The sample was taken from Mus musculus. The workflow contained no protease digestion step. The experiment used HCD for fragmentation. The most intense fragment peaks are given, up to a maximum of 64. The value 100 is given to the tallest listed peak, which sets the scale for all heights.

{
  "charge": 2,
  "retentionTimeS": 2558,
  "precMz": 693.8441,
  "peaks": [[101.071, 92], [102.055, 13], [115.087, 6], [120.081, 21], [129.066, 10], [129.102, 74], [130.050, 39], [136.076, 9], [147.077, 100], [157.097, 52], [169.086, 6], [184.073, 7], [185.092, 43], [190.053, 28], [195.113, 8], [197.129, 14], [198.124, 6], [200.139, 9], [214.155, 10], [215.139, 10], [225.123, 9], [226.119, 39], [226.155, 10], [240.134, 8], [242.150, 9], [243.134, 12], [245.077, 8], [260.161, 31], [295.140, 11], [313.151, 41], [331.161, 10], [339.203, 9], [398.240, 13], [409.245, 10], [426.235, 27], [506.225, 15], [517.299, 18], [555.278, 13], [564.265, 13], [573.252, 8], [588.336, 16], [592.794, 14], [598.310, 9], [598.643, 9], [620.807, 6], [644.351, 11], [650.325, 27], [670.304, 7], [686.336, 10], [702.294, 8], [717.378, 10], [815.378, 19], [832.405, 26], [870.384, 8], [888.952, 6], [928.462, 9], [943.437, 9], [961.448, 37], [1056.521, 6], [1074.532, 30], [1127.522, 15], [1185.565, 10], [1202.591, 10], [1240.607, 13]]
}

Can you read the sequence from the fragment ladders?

The precursor appears at m/z 693.8441 with charge 2+; its neutral mass is 1385.674 Da.

For the y series, read from the C-terminus and start from water plus a proton (19.018):
y1 147.077: +128.059 = Q
y2 260.161: +113.084 = L/I
y4 517.299: +257.138 = a gap that fits E + K, or R + T (order open)
y5 588.336: +71.037 = A
y6 717.378: +129.042 = E
y7 832.405: +115.027 = D
y8 961.448: +129.043 = E
y9 1074.532: +113.084 = L/I
y10 1202.591: +128.059 = Q
Spacing between the final y ion and MH+: 184.09 = a gap that fits P + S (order open)

The b ladder begins at 1.007 (a proton) and is read from the N-terminus:
b2 185.092: +184.085 = a gap that fits P + S (order open)
b3 313.151: +128.059 = Q
b4 426.235: +113.084 = L/I
b5 555.278: +129.043 = E
b6 670.304: +115.026 = D
b8 870.384: +200.080 = a gap that fits A + E, or C + P (order open)
b10 1127.522: +257.138 = a gap that fits E + K, or R + T (order open)
b11 1240.607: +113.085 = L/I
End of the b ladder to MH+ - H2O: 128.06 = Q

The steps fix [184.085 Da]QLEDEA[257.138 Da]LQ, where a mass stands for residues that they leave open. Leu and Ile weigh the same, so both are written L.

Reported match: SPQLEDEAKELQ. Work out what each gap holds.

Gap 184.085 -> SP (184.085)
Gap 257.138 -> KE (257.138)
Peptide mass: 1385.667 Da (calculated).

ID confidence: 99%
Annotation: 147.077 = y1; 260.161 = y2; 517.299 = y4; 588.336 = y5; 717.378 = y6; 832.405 = y7; 961.448 = y8; 1074.532 = y9; 1202.591 = y10; 650.325 = y11++; 185.092 = b2; 313.151 = b3; 426.235 = b4; 555.278 = b5; 670.304 = b6; 870.384 = b8; 1127.522 = b10; 564.265 = b10++; 1240.607 = b11; 620.807 = b11++; 129.066 = y1-H2O; 130.050 = y1-NH3; 242.150 = y2-H2O; 243.134 = y2-NH3; 815.378 = y7-NH3; 943.437 = y8-H2O; 1056.521 = y9-H2O; 1185.565 = y10-NH3; 592.794 = y10-H2O++; 295.140 = b3-H2O; 157.097 = a2; 398.240 = a4; 198.124 = int PQ-CO; 200.139 = int AK; 226.119 = int PQ; 245.077 = int ED; 339.203 = int PQL; 101.071 = imm Q; 102.055 = imm E